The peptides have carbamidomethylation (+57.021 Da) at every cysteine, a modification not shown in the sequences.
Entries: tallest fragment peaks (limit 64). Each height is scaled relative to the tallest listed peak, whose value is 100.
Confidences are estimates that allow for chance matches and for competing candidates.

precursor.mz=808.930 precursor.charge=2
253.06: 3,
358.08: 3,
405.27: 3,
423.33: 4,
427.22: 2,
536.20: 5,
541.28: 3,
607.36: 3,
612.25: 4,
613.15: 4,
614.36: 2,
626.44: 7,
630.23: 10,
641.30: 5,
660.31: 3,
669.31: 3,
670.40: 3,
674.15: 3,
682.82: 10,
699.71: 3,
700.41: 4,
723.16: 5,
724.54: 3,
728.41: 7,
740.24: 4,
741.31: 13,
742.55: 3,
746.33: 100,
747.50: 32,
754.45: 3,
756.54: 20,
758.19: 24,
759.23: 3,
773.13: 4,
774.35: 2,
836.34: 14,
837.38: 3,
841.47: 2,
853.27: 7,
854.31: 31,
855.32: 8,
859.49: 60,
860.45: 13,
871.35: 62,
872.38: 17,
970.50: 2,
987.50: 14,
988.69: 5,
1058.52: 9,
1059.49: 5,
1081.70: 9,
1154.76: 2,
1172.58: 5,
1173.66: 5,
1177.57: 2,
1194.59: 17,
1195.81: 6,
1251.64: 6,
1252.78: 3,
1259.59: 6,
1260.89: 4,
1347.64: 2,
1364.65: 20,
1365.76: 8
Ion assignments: 253.06 y2+ +FS, 536.20 y5+ +LGL, 746.33 y7+ +PL, 859.49 y8+ +L, 987.50 y9+ +Q, 1058.52 y10+ +A, 1172.58 y11+ +N, 1259.59 y12+ +S, 358.08 b3+ +DEL, 630.23 b6+ +SNA, 758.19 b7+ +Q, 871.35 b8+ +L, 1194.59 b11+ +PLL, 1251.64 b12+ +G, 1364.65 b13+ +L, 728.41 y7-H2O+, 841.47 y8-H2O+, 970.50 y9-NH3+, 427.22 b4-H2O+, 612.25 b6-H2O+, 613.15 b6-NH3+, 740.24 b7-H2O+, 741.31 b7-NH3+, 853.27 b8-H2O+, 854.31 b8-NH3+, 1177.57 b11-NH3+, 1347.64 b13-NH3+, 747.50 y7+ isotope, 759.23 b7+ isotope, 855.32 b8-NH3+ isotope, 860.45 y8+ isotope, 872.38 b8+ isotope, 988.69 y9+ isotope, 1059.49 y10+ isotope, 1173.66 y11+ isotope, 1252.78 b12+ isotope, 1365.76 b13+ isotope
Likeliest peptide: DELSNAQLPLLGLFS
Confidence in the match: 0.99
PTMs: none; Formula: C73H117N17O24; Theoretical neutral mass: 1615.8457 Da; Intensity explained: 80%; Bond coverage: 10 of 14; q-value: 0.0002; Source protein: Alkaline phosphatase (SPBC14F5.13c, O60109); Residues: 246-260; Observed mass: 1615.845 Da

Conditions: The sample under study is from Schizosaccharomyces pombe OY26. enzyme=Asp-N. These are CID spectra acquired on LTQ Orbitrap Elite. Fragment tolerance: 0.5 m/z.